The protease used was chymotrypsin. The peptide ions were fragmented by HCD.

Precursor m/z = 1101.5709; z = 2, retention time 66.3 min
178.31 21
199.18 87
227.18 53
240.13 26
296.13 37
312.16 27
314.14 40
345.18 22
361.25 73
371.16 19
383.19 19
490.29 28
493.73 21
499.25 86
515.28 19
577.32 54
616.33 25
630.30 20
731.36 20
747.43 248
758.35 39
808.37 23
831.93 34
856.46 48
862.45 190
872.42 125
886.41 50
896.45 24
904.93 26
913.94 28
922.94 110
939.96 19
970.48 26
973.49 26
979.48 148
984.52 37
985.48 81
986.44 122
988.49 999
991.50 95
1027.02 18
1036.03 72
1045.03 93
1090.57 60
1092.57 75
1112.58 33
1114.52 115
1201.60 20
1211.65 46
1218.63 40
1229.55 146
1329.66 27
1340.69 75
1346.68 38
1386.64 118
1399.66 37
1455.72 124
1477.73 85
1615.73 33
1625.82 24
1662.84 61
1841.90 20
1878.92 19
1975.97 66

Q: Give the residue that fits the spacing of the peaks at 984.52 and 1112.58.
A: The step is 128.06; glutamine (Q) has residue mass 128.06 and matches it.

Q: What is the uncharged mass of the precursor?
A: M = (m/z − 1.00728) × 2 = 2201.127 Da.

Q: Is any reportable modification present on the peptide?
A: Yes, it carries deamidation on N13.

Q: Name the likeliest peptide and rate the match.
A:
1. ILPSEGKMQQVEN[+0.9840]GLSEKTL [0.99]

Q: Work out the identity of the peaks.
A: 988.49 is y18 2+, 747.43 is y7, 862.45 is y8, 979.48 is y18-H2O 2+, 1455.72 is b13, 991.50 is y9, 1045.03 is y19 2+, 199.18 is a2, 499.25 is internal PSEGK, 1477.73 is y13, 1092.57 is precursor-H2O 2+, 1340.69 is b12, 361.25 is y3, 1036.03 is b19 2+, 1975.97 is y18, 1662.84 is y15, 1090.57 is y10, 577.32 is y5, 227.18 is b2, 856.46 is b8, 1211.65 is b11, 314.14 is internal PSE, 1218.63 is y11, 1346.68 is y12, 984.52 is b9, 296.13 is internal PSE-H2O, 831.93 is y15 2+, 1112.58 is b10, 490.29 is y4, 1329.66 is y12-NH3, 973.49 is y9-H2O, 1625.82 is b15, 896.45 is y16 2+, 345.18 is internal SEK, 1201.60 is y11-NH3, 630.30 is internal PSEGKM, 1841.90 is b17, 939.96 is y17 2+, 371.16 is internal PSEG, 1878.92 is y17, 1027.02 is b19-H2O 2+

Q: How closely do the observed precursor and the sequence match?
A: Since the calculated m/z is 1101.5698, the error works out to +1.0 ppm.

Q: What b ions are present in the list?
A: b2, b8, b9, b10, b11, b12, b13, b15, b17 and b19.